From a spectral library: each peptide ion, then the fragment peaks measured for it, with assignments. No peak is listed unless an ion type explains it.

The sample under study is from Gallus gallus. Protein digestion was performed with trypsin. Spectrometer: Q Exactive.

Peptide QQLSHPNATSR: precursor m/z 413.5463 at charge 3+
  [110.072,82] Imm-H
  [175.119,27] y1+
  [212.105,18] PN internal
  [225.100,33] SH internal
  [240.100,17] b2-NH3+
  [257.123,3] b2+
  [262.151,7] y2+
  [283.140,4] PNA internal
  [288.649,4] b5-H2O++
  [314.655,10] y6-NH3++
  [320.173,6] LSH-H2O internal
  [323.169,39] y6++
  [338.180,7] LSH internal
  [363.202,22] y3+
  [382.692,8] y7-H2O++
  [391.699,16] y7++
  [394.198,3] b7-H2O++
  [407.543,17] precursor-H2O+++
  [426.205,3] y8-H2O++
  [434.232,21] y4+
  [439.231,10] b4-H2O+
  [491.757,13] y9++
  [531.254,10] y5-NH3+
  [547.274,14] y10-NH3++
  [548.281,41] y5+
  [576.288,9] b5-H2O+
  [645.332,100] y6+
  [869.423,3] y8+
How sure: very high, 99%

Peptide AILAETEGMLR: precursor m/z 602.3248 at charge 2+
  [102.055,13] Imm-E
  [112.088,2] Imm-R-NH3
  [157.133,100] a2+
  [175.119,30] y1+
  [185.130,94] b2+
  [369.250,4] b4+
  [476.266,25] y4+
  [605.302,11] y5+
  [706.355,40] y6+
  [817.386,7] y7-H2O+
  [835.397,53] y7+
  [906.435,83] y8+
  [1019.518,65] y9+
How sure: very high, 99%

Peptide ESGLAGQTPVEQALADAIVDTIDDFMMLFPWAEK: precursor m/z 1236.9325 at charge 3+
  [120.081,5] Imm-F
  [147.112,6] y1+
  [159.092,3] Imm-W
  [171.113,2] GL internal
  [197.129,3] PV internal
  [201.087,2] AE internal
  [245.128,2] FP internal
  [258.129,11] y4-H2O++
  [274.104,3] b3+
  [276.156,6] y2+
  [284.139,8] PW internal
  [287.135,3] GQT internal
  [313.188,3] QAL internal
  [316.150,4] VDT internal
  [347.193,18] y3+
  [355.175,10] PWA internal
  [359.191,4] a4+
  [369.177,5] b4-H2O+
  [371.192,6] ALAD internal
  [378.129,3] DDF internal
  [387.186,5] b4+
  [399.226,2] DAIV internal
  [440.216,5] b5-H2O+
  [454.230,4] PVEQ internal
  [458.227,7] b5+
  [484.217,8] PWAE internal
  [525.267,4] PVEQA internal
  [533.272,7] y4+
  [625.295,5] b7-H2O+
  [630.325,100] y5+
  [643.305,9] b7+
  [726.341,15] b8-H2O+
  [744.350,18] b8+
  [759.381,4] y6-H2O+
  [777.392,48] y6+
  [890.478,17] y7+
  [940.467,7] b10+
  [1021.515,17] y8+
  [1152.556,10] y9+
  [1197.569,8] b12+
  [1250.584,4] b13-H2O+
  [1268.604,13] b13+
  [1299.613,5] y10+
  [1414.658,5] y11+
  [1452.731,5] b15+
  [1529.686,25] y12+
  [1638.789,8] b17+
  [1858.839,11] y15+
How sure: very high, 99%

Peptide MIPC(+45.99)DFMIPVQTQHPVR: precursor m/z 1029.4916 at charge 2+
  [104.053,2] Imm-M
  [110.072,1] Imm-H
  [120.080,2] Imm-F
  [175.119,3] y1+
  [217.138,9] a2+
  [219.060,2] PC(+45.99)-CO internal
  [245.131,3] b2+
  [247.056,2] PC(+45.99) internal
  [279.117,1] FM internal
  [362.084,21] PC(+45.99)D internal
  [371.241,6] y3+
  [509.153,13] PC(+45.99)DF internal
  [531.295,3] y9++
  [640.193,19] PC(+45.99)DFM internal
  [691.355,2] PVQTQH internal
  [725.281,4] a6+
  [737.410,4] y6+
  [753.276,9] b6+
  [865.470,3] y7+
  [884.315,3] b7+
  [907.426,5] y15++
  [964.530,3] y8+
  [1044.567,5] y9-NH3+
  [1061.586,100] y9+
  [1174.670,15] y10+
  [1305.713,9] y11+
  [1452.790,4] y12+
  [1567.796,2] y13+
  [1813.846,6] y15+
How sure: very high, 99%

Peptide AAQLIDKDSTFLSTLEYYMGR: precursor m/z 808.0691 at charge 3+
  [101.071,28] Imm-Q
  [104.053,4] Imm-M
  [112.087,4] Imm-R-NH3
  [120.081,100] Imm-F
  [136.076,31] Imm-Y
  [143.079,12] b2+
  [175.119,18] y1+
  [189.085,3] ST internal
  [221.128,7] TF-CO internal
  [232.142,12] y2+
  [249.123,5] TF internal
  [271.140,25] b3+
  [293.113,3] EY internal
  [327.133,3] YY internal
  [346.153,3] y3-NH3+
  [363.180,10] y3+
  [384.225,22] b4+
  [497.308,12] b5+
  [526.240,19] y4+
  [586.802,9] b11-H2O++
  [689.306,51] y5+
  [818.351,67] y6+
  [931.435,33] y7+
  [1025.524,19] b10-H2O+
  [1032.480,20] y8+
  [1043.536,17] b10+
  [1119.515,44] y9+
  [1190.599,19] b11+
  [1232.587,17] y10+
How sure: very high, 99%